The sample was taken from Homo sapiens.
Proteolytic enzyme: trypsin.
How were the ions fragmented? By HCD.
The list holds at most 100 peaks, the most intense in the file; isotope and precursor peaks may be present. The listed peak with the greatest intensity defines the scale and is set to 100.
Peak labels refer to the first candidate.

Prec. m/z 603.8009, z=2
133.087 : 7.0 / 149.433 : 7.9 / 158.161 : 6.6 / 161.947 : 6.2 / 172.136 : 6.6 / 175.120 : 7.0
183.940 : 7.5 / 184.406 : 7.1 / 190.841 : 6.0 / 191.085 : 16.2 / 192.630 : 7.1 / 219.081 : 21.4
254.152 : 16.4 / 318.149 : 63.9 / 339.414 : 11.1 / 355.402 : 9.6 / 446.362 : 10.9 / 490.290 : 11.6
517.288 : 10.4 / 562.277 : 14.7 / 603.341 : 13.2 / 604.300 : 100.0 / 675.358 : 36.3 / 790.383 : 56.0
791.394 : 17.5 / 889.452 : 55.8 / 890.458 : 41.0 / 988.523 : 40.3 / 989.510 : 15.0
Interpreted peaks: 175.120 (y1 +R), 562.277 (y4 +YHS), 675.358 (y5 +I), 790.383 (y6 +D), 889.452 (y7 +V), 988.523 (y8 +V), 219.081 (b2 +M[+15.9949]A), 318.149 (b3 +V), 254.152 (b3-CH4SO), 191.085 (a2), 890.458 (y7 M+1)
Rank 1: M[+15.9949]AVVDIYHSR
Confidence: near certain
Modified residues: oxidation on M1 | Formula: C52H83N15O16S | Theoretical neutral mass: 1205.5863 Da | Bond coverage: 6 of 9 | Protein's organism: Homo sapiens | Observed mass: 1205.587 Da